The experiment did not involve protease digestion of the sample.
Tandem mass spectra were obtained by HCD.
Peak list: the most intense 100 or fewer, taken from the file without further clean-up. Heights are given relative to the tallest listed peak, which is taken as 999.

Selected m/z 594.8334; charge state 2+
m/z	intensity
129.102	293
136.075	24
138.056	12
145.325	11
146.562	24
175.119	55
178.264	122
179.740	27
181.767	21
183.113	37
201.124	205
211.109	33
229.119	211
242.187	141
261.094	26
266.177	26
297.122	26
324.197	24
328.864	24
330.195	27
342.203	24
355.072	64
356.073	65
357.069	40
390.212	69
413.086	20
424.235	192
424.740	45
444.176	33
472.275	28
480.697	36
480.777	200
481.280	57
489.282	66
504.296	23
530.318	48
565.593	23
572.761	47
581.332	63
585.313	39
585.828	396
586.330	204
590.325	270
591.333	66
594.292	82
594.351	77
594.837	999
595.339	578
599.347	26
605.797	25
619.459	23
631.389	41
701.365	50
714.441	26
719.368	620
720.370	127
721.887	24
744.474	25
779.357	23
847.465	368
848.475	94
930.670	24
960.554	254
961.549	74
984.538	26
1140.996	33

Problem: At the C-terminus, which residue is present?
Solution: Arginine, written R.

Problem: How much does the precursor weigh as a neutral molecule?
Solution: Taking the proton mass 1.00728 off the m/z and then multiplying by 2 gives 1187.652 Da.

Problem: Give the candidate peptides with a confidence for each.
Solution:
1. EVLKETVSQR [confident, 99%]

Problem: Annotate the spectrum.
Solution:
  175.119 y1+
  201.124 a2+
  211.109 b2-H2O+
  229.119 b2+
  242.187 internal LK
  324.197 b3-H2O+
  342.203 b3+
  390.212 y3+
  424.235 y7++
  424.740 y7++ 13C
  472.275 internal LKET
  480.777 y8++
  481.280 y8++ 13C
  489.282 y4+
  530.318 y9++
  581.332 b5-H2O+
  585.828 prec-H2O++
  586.330 prec-H2O++ 13C
  590.325 y5+
  591.333 y5+ 13C
  594.837 prec++
  595.339 prec++ 13C
  599.347 b5+
  701.365 y6-H2O+
  719.368 y6+
  720.370 y6+ 13C
  847.465 y7+
  848.475 y7+ 13C
  960.554 y8+
  961.549 y8+ 13C